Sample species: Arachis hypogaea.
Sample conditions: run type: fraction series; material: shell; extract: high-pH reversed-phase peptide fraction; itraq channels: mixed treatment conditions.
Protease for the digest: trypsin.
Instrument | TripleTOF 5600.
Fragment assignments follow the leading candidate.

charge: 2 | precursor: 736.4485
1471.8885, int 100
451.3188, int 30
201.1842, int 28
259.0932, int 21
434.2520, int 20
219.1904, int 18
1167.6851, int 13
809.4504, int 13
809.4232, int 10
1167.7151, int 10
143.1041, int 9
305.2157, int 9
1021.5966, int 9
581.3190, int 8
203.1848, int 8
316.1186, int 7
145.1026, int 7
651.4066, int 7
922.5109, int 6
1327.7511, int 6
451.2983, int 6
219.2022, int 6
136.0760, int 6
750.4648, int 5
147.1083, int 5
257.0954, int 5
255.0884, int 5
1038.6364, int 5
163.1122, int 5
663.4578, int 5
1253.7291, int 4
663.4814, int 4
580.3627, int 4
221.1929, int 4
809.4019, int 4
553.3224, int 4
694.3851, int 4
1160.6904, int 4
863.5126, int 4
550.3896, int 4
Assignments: 451.3188 -> y1 +K(itraq8), 550.3896 -> y2 +V, 663.4814 -> y3 +L, 1038.6364 -> y6 +FLD, 434.2520 -> b1 +(itraq8)-E, 581.3190 -> b2 +F, 809.4232 -> b4 +LD, 922.5109 -> b5 +L, 1021.5966 -> b6 +V, 553.3224 -> a2, 1471.8885 -> precursor
Peptide candidates:
1. (itraq8)-EFLDLVK(itraq8) [0.95]
Modifications: an iTRAQ 8-plex tag on the N-terminus and an iTRAQ 8-plex tag on K7; Chemical formula: C55[13C]14H114N14[15N]2O18; Theoretical neutral mass: 1470.8907 Da; Error: -5.6 ppm; Bond coverage: 5 of 6